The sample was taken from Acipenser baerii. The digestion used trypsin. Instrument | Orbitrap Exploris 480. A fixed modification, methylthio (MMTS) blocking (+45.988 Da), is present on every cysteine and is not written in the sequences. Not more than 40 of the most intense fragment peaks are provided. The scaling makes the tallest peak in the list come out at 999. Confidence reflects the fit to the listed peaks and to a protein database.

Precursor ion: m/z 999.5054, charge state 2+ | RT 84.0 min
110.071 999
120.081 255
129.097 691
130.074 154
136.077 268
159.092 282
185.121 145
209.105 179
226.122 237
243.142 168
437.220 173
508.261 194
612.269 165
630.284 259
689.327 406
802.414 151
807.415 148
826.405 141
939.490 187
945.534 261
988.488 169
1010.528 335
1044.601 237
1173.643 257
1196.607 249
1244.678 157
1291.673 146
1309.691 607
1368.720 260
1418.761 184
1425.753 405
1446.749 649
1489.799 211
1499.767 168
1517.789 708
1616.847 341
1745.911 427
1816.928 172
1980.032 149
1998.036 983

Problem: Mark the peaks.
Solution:
* 689.327 = y6
* 802.414 = y7
* 988.488 = y8
* 1368.720 = y12
* 1425.753 = y13
* 630.284 = b7
* 826.405 = b9
* 939.490 = b10
* 1010.528 = b11
* 1196.607 = b12
* 1309.691 = b13
* 1446.749 = b14
* 1517.789 = b15
* 1616.847 = b16
* 1745.911 = b17
* 1816.928 = b18
* 612.269 = b7-H2O
* 1291.673 = b13-H2O
* 1499.767 = b15-H2O
* 1418.761 = a14
* 1489.799 = a15
* 209.105 = internal-HA
* 110.071 = Imm-H
* 136.077 = Imm-Y
* 159.092 = Imm-W

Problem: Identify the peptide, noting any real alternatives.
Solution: GASDNKGPVLAWLHAVEAY (prob. 0.99)